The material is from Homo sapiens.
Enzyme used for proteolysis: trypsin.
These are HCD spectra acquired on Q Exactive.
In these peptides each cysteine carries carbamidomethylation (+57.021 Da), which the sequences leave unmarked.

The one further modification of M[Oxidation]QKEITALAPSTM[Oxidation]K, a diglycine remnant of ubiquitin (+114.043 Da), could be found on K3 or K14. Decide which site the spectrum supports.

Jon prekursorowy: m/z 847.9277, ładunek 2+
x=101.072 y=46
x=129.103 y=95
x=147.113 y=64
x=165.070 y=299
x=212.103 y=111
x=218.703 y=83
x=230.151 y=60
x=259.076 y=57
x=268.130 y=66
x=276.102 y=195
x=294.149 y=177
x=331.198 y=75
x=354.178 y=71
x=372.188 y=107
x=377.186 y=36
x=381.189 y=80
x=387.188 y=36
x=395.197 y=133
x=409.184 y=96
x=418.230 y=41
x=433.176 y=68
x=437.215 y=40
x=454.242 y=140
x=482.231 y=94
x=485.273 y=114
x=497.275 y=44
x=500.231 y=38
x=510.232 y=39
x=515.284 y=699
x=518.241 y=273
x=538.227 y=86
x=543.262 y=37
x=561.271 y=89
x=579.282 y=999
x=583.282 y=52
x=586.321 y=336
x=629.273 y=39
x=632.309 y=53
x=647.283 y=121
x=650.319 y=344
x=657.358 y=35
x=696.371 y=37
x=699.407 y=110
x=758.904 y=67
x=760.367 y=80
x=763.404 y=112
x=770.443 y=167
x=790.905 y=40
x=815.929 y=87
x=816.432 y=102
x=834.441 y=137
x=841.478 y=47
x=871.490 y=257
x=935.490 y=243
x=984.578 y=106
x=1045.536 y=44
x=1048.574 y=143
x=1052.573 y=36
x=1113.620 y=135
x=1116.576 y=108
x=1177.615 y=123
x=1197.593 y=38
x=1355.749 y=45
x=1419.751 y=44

With the modification at K3, the peptide reads M[Oxidation]QK[GG]EITALAPSTM[Oxidation]K. With the modification on K3 there is a fit to b3+ at 518.241, y5+ at 579.282 and y6+ at 650.319; with it on K14 there is not.

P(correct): 99%
Marked peaks: y1+ 147.113, y2+ 294.149, y3+ 395.197, y4+ 482.231, y5+ 579.282, y6+ 650.319, y7+ 763.404, y8+ 834.441, y9+ 935.490, y10+ 1048.574, y11+ 1177.615, y12+ 1419.751, b2+ 276.102, b3+ 518.241, b4+ 647.283, b5+ 760.367, b8+ 1045.536, b9+ 1116.576, y1-H2O+ 129.103, y2-CH4SO+ 230.151, y3-CH4SO+ 331.198, y3-H2O+ 377.186, y4-CH4SO+ 418.230, y5-CH4SO+ 515.284, y5-H2O+ 561.271, y6-CH4SO+ 586.321, y6-H2O+ 632.309, y7-CH4SO+ 699.407, y8-CH4SO+ 770.443, y8-H2O+ 816.432, y9-CH4SO+ 871.490, y10-CH4SO+ 984.578, y11-CH4SO+ 1113.620, y12-CH4SO+ 1355.749, b2-CH4SO+ 212.103, b2-NH3+ 259.076, b3-CH4SO+ 454.242, b3-H2O+ 500.231, b4-CH4SO+ 583.282, b4-H2O+ 629.273, b5-CH4SO+ 696.371, b9-CH4SO+ 1052.573, precursor-CH4SO++ 815.929, int K[GG]E-H2O 354.178, int K[GG]E 372.188, int PSTM[Oxidation] 433.176, int K[GG]EI 485.273, immonium Q 101.072